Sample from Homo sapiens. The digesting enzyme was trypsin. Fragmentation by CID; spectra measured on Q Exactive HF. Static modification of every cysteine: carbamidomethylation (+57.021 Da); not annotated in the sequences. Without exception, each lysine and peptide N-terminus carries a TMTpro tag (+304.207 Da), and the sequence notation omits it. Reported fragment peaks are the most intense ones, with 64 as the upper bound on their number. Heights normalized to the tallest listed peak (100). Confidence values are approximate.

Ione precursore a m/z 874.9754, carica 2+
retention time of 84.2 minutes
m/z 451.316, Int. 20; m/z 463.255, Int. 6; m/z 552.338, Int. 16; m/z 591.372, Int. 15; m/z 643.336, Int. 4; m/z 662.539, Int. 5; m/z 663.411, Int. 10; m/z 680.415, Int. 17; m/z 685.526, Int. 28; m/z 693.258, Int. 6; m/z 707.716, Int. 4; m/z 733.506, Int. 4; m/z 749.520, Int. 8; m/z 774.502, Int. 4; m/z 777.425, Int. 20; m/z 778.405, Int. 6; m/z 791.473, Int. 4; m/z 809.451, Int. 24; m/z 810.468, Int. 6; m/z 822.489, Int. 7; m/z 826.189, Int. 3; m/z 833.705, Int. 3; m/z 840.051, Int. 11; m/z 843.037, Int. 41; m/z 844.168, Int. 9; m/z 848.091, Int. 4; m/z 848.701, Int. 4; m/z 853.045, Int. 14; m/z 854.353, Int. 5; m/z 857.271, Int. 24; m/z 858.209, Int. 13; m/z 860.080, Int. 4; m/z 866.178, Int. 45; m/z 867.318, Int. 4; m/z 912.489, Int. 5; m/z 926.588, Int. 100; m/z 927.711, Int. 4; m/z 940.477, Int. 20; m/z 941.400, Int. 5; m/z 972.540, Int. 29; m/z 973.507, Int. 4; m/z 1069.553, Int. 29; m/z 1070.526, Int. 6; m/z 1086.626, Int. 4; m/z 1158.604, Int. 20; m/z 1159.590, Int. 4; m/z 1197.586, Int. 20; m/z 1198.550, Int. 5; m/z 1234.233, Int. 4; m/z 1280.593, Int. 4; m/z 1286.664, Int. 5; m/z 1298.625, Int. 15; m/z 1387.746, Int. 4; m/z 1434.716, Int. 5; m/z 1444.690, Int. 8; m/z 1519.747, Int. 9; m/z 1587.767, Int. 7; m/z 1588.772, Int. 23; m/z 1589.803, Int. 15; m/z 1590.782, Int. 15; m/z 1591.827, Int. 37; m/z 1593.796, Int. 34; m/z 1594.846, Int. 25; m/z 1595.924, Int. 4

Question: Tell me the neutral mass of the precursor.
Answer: 1747.936 Da, the result of (m/z minus 1.00728) times 2.

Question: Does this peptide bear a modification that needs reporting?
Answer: No, there is none to report.

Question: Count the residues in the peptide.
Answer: Residue count: 9.

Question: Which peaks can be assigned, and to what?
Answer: y1 at 451.316 | y3-NH3 at 663.411 | y3 at 680.415 | b4 at 777.425 | y4-H2O at 791.473 | y4 at 809.451 | y4 iso1 at 810.468 | a5 at 912.489 | b5 at 940.477 | y5 at 972.540 | b6 at 1069.553 | y6 at 1158.604 | y6 iso1 at 1159.590 | b7 at 1197.586 | b8-H2O at 1280.593 | y7 at 1286.664 | b8 at 1298.625 | y8 at 1387.746

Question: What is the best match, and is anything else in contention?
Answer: GTQWYEQTK
Reliability: high, 99%
Lower-ranked matches: none close